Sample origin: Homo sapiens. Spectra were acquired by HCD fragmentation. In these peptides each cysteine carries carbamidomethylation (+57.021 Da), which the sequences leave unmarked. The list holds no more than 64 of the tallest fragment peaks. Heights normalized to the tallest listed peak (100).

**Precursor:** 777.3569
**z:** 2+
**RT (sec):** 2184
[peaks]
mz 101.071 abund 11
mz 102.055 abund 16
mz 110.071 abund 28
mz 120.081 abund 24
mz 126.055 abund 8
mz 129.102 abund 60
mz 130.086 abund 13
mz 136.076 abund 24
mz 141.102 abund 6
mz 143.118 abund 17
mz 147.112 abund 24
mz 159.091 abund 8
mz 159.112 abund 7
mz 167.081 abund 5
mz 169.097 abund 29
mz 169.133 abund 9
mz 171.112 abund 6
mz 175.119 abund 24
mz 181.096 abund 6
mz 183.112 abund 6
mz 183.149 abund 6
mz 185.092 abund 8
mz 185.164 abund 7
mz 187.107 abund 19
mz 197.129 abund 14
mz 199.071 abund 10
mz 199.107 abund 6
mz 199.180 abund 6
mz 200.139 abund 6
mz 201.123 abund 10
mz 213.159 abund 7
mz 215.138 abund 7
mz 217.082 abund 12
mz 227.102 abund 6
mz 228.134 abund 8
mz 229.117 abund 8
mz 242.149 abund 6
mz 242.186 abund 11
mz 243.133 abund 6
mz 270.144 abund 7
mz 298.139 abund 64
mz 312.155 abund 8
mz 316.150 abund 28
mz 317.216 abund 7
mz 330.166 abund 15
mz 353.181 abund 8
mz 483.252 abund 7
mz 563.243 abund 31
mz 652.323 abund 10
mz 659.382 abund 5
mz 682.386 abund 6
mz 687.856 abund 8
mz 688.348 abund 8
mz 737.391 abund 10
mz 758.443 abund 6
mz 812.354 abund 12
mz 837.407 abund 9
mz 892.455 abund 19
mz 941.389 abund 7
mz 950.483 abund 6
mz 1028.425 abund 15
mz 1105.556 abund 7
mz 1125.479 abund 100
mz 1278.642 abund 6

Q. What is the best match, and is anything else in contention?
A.
  VSELPSECGFCLR	0.99

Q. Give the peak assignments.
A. 102.055 E immonium, 120.081 F immonium, 159.112 a2, 167.081 internal-PS-H2O, 169.097 b2-H2O, 175.119 y1, 185.092 internal-PS, 187.107 b2, 199.071 internal-SE-H2O, 215.138 internal-EL-CO, 217.082 internal-SE, 243.133 internal-EL, 298.139 b3-H2O, 312.155 internal-SEL-H2O, 316.150 b3, 330.166 internal-SEL, 563.243 y9++, 652.323 y5, 812.354 y6, 941.389 y7, 1028.425 y8, 1125.479 y9

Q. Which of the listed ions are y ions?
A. y1, y5, y6, y7, y8 and y9.

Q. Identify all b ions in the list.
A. b2 and b3.